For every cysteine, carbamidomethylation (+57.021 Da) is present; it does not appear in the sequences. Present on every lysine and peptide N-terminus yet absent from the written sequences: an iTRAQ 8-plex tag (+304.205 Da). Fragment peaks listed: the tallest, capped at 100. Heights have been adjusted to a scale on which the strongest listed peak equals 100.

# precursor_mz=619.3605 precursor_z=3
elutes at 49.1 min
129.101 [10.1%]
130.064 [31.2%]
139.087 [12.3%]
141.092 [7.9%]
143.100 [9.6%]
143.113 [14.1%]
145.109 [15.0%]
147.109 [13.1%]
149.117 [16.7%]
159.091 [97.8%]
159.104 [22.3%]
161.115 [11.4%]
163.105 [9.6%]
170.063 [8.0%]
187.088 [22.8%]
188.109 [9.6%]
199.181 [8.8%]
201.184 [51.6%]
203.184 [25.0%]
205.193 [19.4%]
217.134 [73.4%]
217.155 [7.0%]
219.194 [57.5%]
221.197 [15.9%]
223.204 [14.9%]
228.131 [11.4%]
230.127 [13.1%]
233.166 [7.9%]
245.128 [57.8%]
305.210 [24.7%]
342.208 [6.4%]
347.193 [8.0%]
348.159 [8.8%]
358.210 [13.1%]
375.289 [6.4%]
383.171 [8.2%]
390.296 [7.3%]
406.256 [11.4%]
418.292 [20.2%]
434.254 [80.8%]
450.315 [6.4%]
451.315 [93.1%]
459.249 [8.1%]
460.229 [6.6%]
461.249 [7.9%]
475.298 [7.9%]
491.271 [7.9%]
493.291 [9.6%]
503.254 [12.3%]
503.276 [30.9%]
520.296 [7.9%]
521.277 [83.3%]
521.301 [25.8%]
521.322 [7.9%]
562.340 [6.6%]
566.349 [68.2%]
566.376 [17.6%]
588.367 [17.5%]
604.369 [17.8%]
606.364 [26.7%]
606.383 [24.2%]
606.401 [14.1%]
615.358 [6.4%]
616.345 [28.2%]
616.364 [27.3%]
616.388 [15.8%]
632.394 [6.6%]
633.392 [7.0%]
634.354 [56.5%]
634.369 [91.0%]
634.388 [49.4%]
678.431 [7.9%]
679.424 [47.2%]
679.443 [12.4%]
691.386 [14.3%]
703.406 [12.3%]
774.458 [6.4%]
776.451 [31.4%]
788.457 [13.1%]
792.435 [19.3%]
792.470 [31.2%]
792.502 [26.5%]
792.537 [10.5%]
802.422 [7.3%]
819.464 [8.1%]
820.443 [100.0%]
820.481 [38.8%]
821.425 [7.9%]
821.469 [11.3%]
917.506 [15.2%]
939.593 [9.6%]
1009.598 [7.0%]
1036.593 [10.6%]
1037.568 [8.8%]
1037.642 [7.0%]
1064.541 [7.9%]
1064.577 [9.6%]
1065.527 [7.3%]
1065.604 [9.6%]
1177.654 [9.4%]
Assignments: 159.091: immonium W; 305.210: cleaved tag; 358.210: int. PFL; 406.256: a1; 434.254: b1; 451.315: y1; 493.291: a2; 503.276: b2-H2O; 521.277: b2; 566.349: y2; 606.383: a3; 616.364: b3-H2O; 634.369: b3; 679.424: y3; 703.406: y9-NH3^2; 792.502: y4; 820.443: b4; 917.506: b5; 939.593: y5; 1064.577: b6; 1177.654: b7
Best hit: ESLWPFLIDK
Chance of being right: 99%
Alternative assignments: nothing close
Calculated mass: 1855.0705 Da | Precursor error: -5.8 ppm | Explained intensity: 41% | Bonds covered: 9 of 9 | Protein match: Hyaluronan mediated motility receptor (HMMR, A0ABI7WVI6) | Taxon: Felis catus | Order taken from the database: none

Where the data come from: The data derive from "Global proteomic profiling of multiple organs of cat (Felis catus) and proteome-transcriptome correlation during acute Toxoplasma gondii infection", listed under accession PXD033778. This sample is of Felis catus origin. The peptides result from digestion with trypsin. Acquisition instrument: TripleTOF 5600.